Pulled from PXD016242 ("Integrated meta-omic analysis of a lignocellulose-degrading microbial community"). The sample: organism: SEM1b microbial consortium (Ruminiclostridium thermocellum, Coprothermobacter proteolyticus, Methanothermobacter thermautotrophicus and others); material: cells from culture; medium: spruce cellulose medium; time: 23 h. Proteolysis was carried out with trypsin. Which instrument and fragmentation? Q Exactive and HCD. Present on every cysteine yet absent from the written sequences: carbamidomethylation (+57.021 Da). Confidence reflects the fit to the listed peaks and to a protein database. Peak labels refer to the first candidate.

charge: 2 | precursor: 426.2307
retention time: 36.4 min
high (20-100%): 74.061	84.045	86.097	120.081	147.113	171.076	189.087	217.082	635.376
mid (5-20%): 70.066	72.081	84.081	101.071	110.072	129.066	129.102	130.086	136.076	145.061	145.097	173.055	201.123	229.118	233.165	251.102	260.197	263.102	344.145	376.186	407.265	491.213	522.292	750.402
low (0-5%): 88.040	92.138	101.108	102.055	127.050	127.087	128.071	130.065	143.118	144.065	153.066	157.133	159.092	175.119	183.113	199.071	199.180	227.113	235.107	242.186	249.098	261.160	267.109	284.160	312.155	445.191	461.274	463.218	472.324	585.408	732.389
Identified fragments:
- 147.11: y1
- 260.20: y2
- 407.27: y3
- 522.29: y4
- 635.38: y5
- 750.40: y6
- 217.08: b2
- 445.19: b4
- 129.10: y1-H2O
- 130.09: y1-NH3
- 242.19: y2-H2O
- 732.39: y6-H2O
- 199.07: b2-H2O
- 312.16: b3-H2O
- 74.06: a1
- 189.09: a2
- 201.12: int DL-CO
- 229.12: int DL
- 233.17: int FL-CO
- 235.11: int DF-CO
- 261.16: int FL
- 263.10: int DF
- 344.15: int DLD
- 376.19: int LDF
- 491.21: int DLDF
- 84.08: immonium K-NH3
- 86.10: immonium L/I
- 88.04: immonium D
- 101.11: immonium K
- 120.08: immonium F
Plausible peptides:
* TDLDFLK - 0.99
Mods: none; Elemental formula: C39H62N8O13; Calculated mass: 850.4436 Da; Mass error: +3.8 ppm; Matched intensity: 73%; Bond coverage: 6 of 6; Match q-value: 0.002; Protein: Homocitrate synthase AksA (aksA, O27667); Protein positions: 157-163; Protein's organism: Methanothermobacter thermautotrophicus; Stretches of unproven order: none